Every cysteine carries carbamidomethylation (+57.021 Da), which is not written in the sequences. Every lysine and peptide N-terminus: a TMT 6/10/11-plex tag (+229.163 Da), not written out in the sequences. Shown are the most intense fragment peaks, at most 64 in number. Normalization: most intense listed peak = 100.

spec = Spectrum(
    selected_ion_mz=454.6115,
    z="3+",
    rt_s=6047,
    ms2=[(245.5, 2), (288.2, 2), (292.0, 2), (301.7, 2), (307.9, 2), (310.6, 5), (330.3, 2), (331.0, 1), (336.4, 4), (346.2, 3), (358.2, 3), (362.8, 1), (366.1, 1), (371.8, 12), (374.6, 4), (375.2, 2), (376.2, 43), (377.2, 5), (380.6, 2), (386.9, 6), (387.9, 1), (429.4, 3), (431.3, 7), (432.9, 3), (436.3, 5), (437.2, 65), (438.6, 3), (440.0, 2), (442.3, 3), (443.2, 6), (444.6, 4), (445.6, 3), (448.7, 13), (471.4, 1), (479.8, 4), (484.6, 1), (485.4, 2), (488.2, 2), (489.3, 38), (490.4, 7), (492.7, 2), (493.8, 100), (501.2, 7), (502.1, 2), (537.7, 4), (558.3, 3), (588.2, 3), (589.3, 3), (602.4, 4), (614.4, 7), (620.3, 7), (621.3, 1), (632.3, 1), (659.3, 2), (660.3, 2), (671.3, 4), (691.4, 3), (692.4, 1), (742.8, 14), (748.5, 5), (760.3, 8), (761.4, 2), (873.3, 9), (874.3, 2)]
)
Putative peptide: EQAIAMLK
Confidence: 98%
Mods: only the fixed ones
Formula: C55[13C]8H110N12[15N]2O16S
Theoretical neutral mass: 1360.8154 Da
Explained intensity: 69%
Bond coverage: 5 of 7
Observed mass: 1360.813 Da
Order not fixed by the main ion series: E1-A3
Fragment ions: y1 376.2, y2 489.3, y3 620.3, y3++ 310.6, y4 691.4, y4++ 346.2, b3 558.3, b4 671.3, b5++ 371.8, b6 873.3, b6++ 437.2, b7++ 493.8, y1-H2O 358.2, precursor-H2O+++ 448.7, y1 isotope 377.2, y2 isotope 490.4, y3 isotope 621.3, y4 isotope 692.4, b6 isotope 874.3

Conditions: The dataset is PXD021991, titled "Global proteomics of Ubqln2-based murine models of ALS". Organisms in this study: Homo sapiens and Mus musculus. enzyme=trypsin. How were the ions fragmented? By CID. Fragment masses are of low resolution, good to about 0.5 m/z.